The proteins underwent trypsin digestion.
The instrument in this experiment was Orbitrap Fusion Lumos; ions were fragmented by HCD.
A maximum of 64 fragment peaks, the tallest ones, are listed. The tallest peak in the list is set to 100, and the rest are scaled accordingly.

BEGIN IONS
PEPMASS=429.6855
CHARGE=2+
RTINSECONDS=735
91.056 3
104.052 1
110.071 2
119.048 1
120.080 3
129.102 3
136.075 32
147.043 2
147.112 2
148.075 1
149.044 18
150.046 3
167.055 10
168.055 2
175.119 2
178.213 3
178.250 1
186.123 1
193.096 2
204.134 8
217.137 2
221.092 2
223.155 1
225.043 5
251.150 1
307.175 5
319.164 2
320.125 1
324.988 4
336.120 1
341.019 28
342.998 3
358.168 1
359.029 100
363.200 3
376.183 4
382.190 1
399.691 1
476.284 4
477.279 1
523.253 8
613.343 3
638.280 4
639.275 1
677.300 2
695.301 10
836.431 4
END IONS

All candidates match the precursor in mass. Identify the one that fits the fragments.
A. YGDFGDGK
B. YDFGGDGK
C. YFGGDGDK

Answer: A

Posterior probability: 0.99
Peaks accounted for: [(120.080, "immonium F"), (129.102, "y1-18"), (136.075, "immonium Y"), (147.112, "y1"), (186.123, "y2-18"), (193.096, "a2"), (204.134, "y2"), (221.092, "b2"), (319.164, "y3"), (320.125, "GDF internal"), (336.120, "b3"), (358.168, "y4-18"), (376.183, "y4"), (523.253, "y5"), (638.280, "y6"), (677.300, "y7-18"), (695.301, "y7")]